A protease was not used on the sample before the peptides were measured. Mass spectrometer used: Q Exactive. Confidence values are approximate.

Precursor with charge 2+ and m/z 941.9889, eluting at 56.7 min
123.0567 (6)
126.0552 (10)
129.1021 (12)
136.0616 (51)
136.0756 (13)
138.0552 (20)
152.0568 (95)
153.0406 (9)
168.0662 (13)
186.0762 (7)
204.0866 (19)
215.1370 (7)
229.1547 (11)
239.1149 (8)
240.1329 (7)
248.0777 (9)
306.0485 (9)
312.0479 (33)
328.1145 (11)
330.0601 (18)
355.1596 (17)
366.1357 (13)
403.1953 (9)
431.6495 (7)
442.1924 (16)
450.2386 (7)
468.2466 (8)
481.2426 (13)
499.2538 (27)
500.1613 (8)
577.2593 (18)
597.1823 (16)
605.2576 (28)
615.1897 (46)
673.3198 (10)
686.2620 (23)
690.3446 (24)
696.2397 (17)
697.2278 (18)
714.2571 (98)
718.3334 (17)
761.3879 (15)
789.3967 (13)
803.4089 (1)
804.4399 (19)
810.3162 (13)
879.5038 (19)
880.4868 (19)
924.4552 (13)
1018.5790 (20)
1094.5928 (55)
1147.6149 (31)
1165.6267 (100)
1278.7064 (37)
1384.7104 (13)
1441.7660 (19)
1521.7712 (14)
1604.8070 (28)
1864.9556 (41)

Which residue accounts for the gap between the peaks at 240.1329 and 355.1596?
The gap equals 115.0267 and corresponds to aspartate (D), which has a residue mass of 115.0269.

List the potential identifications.
(-17.03)-QKDSYIASQGPLLHTIE (secure, 99%)

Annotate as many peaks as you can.
y4 (499.25); y8 (879.50); y10 +SQ (1094.59); y11 +A (1165.63); y12 +I (1278.71); y13 +Y (1441.77); b2 +(-17.03)-QK (240.13); b3 +D (355.16); b4 +S (442.19); b5 +Y (605.26); b6 +I (718.33); b13 (1384.71); b14 +H (1521.77); b14^2+ (761.39); y4-H2O (481.24); y11-H2O (1147.61); b15-H2O (1604.81); b15-NH3^2+ (803.41); a5 (577.26); a6 (690.34); Imm-Y (136.08)

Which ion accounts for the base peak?
The peak at m/z 1165.6267 belongs to y11, i.e. the last 11 residues (ASQGPLLHTIE), charge 1+.

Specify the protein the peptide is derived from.
Receptor-type tyrosine-protein phosphatase alpha (PTPRA, P18433), residues 599 to 615.